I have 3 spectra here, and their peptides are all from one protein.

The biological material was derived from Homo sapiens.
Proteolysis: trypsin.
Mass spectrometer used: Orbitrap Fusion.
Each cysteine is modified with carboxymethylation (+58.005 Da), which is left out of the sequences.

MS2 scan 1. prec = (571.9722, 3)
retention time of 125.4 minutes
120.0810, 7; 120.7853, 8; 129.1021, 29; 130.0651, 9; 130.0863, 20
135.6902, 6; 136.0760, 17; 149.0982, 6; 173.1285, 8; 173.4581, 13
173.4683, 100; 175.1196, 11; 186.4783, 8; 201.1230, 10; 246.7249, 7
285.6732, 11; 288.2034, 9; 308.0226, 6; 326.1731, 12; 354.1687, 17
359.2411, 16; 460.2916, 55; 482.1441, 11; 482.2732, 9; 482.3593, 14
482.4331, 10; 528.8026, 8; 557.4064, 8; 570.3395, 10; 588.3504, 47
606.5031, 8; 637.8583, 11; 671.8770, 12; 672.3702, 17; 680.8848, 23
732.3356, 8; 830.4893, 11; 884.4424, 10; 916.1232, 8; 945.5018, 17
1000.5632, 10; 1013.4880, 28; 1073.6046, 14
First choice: (pyro)-QEISSLKDELQTALR
Estimated confidence: very strong, 99%
Peak assignments: 173.1285 = IS-28 internal, 175.1196 = y1, 201.1230 = IS internal, 285.6732 = y5-18^2, 288.2034 = y2, 326.1731 = a3, 354.1687 = b3, 359.2411 = y3, 460.2916 = y4, 570.3395 = y5-18, 588.3504 = y5, 671.8770 = y12-18^2, 672.3702 = y12-17^2, 680.8848 = y12^2, 830.4893 = y7, 884.4424 = b8, 945.5018 = y8, 1013.4880 = b9, 1073.6046 = y9

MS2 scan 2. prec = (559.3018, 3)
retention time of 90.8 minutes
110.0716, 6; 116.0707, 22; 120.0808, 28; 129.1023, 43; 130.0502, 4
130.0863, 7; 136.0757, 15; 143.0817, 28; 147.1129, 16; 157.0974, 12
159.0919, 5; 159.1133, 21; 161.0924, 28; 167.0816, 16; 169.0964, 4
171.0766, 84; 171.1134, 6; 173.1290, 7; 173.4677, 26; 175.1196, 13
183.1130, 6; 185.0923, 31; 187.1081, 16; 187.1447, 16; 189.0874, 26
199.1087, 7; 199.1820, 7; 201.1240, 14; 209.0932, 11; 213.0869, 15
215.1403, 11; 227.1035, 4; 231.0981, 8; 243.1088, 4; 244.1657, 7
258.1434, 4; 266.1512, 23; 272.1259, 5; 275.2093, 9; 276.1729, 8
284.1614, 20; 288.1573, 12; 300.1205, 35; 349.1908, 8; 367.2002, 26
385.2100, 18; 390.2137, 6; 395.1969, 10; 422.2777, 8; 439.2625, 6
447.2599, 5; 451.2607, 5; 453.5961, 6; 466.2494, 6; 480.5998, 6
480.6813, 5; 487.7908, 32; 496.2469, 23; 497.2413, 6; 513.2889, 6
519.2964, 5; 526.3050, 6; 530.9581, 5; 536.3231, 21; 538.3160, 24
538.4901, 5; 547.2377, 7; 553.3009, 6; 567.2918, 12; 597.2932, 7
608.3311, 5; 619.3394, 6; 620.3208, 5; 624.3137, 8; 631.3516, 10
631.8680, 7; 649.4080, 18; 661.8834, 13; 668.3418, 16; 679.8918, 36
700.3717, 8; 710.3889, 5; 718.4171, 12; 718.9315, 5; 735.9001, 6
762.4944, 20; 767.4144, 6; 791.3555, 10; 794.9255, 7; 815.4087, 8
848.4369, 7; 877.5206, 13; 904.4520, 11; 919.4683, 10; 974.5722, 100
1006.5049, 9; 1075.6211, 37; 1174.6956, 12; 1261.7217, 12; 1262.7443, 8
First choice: STEPSVTPDLLNFKK
Estimated confidence: very strong, 99%
Peak assignments: 120.0808 = imm F, 129.1023 = y1-18, 130.0863 = y1-17, 147.1129 = y1, 157.0974 = PS-28 internal, 159.1133 = SV-28 internal, 161.0924 = a2, 167.0816 = PS-18 internal, 169.0964 = SV-18 internal, 171.0766 = b2-18, 171.1134 = TP-28 internal, 173.1290 = VT-28 internal, 183.1130 = VT-18 internal, 185.0923 = PS internal, 187.1081 = SV internal, 189.0874 = b2, 199.1087 = TP internal, 201.1240 = VT internal, 209.0932 = EP-18 internal, 213.0869 = PD internal, 227.1035 = EP internal, 231.0981 = TE internal, 266.1512 = PSV-18 internal, 275.2093 = y2, 276.1729 = FK internal, 284.1614 = PSV internal, 288.1573 = SVT internal, 300.1205 = b3-18, 385.2100 = PSVT internal, 390.2137 = NFK internal, 422.2777 = y3, 439.2625 = y7^2, 453.5961 = y12^3, 487.7908 = y8^2, 519.2964 = y4-17, 536.3231 = y4, 538.3160 = y9^2, 553.3009 = p-18^3, 597.2932 = PSVTPD internal, 649.4080 = y5, 679.8918 = y12^2, 700.3717 = PDLLNF internal, 735.9001 = y13-17^2, 762.4944 = y6, 877.5206 = y7, 974.5722 = y8, 1075.6211 = y9, 1174.6956 = y10, 1261.7217 = y11

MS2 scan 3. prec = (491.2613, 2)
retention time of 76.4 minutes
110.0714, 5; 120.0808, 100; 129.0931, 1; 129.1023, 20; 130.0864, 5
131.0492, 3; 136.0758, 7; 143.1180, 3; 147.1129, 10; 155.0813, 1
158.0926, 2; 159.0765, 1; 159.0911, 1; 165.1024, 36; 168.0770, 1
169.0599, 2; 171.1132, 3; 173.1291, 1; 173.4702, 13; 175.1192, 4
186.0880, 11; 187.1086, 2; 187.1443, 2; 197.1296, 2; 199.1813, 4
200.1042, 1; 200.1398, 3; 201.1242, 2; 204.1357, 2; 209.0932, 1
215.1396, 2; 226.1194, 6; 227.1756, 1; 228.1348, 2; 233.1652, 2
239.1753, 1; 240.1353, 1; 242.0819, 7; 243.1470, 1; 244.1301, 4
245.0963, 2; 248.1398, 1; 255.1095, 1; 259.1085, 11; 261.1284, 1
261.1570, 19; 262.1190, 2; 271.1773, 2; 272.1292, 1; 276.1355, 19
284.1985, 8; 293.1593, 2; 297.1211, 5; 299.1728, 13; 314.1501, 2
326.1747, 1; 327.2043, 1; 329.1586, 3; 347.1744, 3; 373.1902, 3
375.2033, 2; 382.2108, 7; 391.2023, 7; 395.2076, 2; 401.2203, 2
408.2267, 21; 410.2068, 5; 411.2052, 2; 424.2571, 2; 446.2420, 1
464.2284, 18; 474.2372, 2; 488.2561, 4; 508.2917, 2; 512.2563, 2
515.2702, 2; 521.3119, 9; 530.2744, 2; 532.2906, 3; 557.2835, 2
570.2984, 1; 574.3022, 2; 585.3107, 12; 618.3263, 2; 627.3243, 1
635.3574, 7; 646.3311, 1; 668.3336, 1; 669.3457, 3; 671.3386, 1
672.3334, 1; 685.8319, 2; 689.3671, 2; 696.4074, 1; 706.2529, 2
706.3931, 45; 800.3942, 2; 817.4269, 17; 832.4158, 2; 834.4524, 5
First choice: FQANIFNK
Estimated confidence: very strong, 99%
Peak assignments: 120.0808 = imm F, 129.1023 = y1-18, 130.0864 = y1-17, 147.1129 = y1, 158.0926 = AN-28 internal, 186.0880 = AN internal, 200.1042 = QA internal, 200.1398 = NI-28 internal, 228.1348 = NI internal, 243.1470 = y2-18, 244.1301 = y2-17, 248.1398 = a2, 259.1085 = b2-17, 261.1570 = y2, 262.1190 = FN internal, 276.1355 = b2, 299.1728 = ANI internal, 314.1501 = QAN internal, 347.1744 = b3, 375.2033 = NIF internal, 391.2023 = y3-17, 408.2267 = y3, 446.2420 = ANIF internal, 521.3119 = y4, 574.3022 = b5, 618.3263 = y5-17, 635.3574 = y5, 689.3671 = y6-17, 706.3931 = y6, 817.4269 = y7-17, 834.4524 = y7

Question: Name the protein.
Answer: Myosin phosphatase Rho-interacting protein (MPRIP, Q6WCQ1).

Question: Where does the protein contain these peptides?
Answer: FQANIFNK (12-19), STEPSVTPDLLNFKK (377-391), QEISSLKDELQTALR (918-932).

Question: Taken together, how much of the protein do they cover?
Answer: 38 of 1025 residues; coverage 4%.